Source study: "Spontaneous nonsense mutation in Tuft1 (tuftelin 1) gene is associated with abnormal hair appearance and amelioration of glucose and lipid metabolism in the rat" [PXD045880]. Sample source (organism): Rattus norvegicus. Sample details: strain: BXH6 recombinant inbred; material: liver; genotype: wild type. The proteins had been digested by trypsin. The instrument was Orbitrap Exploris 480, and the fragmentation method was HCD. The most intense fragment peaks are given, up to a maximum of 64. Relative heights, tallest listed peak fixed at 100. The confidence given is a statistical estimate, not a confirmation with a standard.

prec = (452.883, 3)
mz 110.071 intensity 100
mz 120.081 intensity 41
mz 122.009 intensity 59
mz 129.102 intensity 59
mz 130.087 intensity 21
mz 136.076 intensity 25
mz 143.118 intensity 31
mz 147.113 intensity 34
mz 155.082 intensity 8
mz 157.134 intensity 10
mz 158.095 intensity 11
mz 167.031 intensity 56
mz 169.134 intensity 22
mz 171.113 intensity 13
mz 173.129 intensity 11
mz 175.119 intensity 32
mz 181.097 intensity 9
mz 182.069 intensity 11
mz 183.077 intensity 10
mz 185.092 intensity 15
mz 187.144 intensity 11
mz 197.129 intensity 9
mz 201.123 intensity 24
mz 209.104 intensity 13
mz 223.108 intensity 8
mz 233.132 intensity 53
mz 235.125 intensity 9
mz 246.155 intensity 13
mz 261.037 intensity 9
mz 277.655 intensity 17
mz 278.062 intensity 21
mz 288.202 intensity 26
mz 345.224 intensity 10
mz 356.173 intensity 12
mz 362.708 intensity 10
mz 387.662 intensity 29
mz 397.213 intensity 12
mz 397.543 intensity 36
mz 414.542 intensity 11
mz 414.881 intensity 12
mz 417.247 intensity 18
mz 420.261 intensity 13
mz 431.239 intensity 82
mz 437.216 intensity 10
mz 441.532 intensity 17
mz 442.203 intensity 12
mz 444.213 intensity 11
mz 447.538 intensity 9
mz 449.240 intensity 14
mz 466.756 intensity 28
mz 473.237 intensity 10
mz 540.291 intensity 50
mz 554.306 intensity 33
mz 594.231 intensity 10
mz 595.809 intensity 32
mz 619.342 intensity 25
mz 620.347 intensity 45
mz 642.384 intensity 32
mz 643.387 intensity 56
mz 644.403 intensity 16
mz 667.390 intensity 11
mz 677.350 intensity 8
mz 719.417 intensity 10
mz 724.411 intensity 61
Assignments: imm(H) = 110.071 | imm(F) = 120.081 | a1 = 122.009 | internal GI-28 = 143.118 | y1-17 = 158.095 | internal GI = 171.113 | y1 = 175.119 | internal AH = 209.104 | b2-17 = 261.037 | y4^2+ = 277.655 | b2 = 278.062 | y2 = 288.202 | internal FAH = 356.173 | y6^2+ = 362.708 | y3 = 417.247 | y7^2+ = 431.239 | internal GIHE = 437.216 | y8^2+ = 466.756 | y9^2+ = 540.291 | y4 = 554.306 | y10-17^2+ = 595.809 | y5 = 667.390 | y6 = 724.411
Putative IDs:
  C[Methylthio]QFAHGIHELR | 0.99
Formula: C58H89N19O15S2
Calculated monoisotopic mass: 1355.6227 Da
From protein: mRNA decay activator protein ZFP36L1 (Zfp36l1, P17431)
Residues: 135-145